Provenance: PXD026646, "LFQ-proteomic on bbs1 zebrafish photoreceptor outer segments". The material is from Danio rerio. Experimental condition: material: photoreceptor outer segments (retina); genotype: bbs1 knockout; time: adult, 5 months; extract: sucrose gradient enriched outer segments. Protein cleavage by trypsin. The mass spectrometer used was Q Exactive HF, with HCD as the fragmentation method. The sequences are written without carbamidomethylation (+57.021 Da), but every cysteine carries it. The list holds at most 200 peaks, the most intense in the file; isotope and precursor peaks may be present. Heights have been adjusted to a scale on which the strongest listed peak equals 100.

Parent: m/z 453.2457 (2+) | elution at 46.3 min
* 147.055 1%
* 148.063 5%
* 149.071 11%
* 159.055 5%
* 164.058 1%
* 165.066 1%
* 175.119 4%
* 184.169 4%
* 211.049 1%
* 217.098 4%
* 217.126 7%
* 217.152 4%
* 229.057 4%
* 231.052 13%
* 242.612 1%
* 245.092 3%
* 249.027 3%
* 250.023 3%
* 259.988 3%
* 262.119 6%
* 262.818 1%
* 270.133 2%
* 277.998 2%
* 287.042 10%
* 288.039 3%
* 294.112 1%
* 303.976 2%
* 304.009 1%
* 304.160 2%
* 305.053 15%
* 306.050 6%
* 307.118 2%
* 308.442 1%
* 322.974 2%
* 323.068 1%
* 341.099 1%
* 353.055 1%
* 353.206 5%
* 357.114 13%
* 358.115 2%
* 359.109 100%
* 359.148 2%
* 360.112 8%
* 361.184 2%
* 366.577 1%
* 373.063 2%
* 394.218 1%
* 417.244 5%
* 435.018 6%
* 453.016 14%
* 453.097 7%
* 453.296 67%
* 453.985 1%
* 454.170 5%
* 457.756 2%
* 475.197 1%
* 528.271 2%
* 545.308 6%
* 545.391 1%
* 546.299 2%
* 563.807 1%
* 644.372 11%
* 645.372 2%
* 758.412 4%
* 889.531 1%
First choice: FNVQLER
Confidence: 90%
Also possible: none found
Molecular formula: C40H64N12O12 | Theoretical neutral mass: 904.4767 Da | Precursor error: +0.2 ppm | Matched intensity: 11% | Cleavages seen: 6 of 6 | Source protein: Sodium/potassium/calcium exchanger 1 (slc24a1, A0A8M3AJK7) | Residues: 317-323 | Observed mass: 904.477 Da
Annotation: 175.119 = y1, 304.160 = y2, 417.244 = y3, 545.308 = y4, 644.372 = y5, 758.412 = y6, 262.119 = b2, 361.184 = b3, 528.271 = y4-NH3, 245.092 = b2-NH3, 645.372 = y5 isotope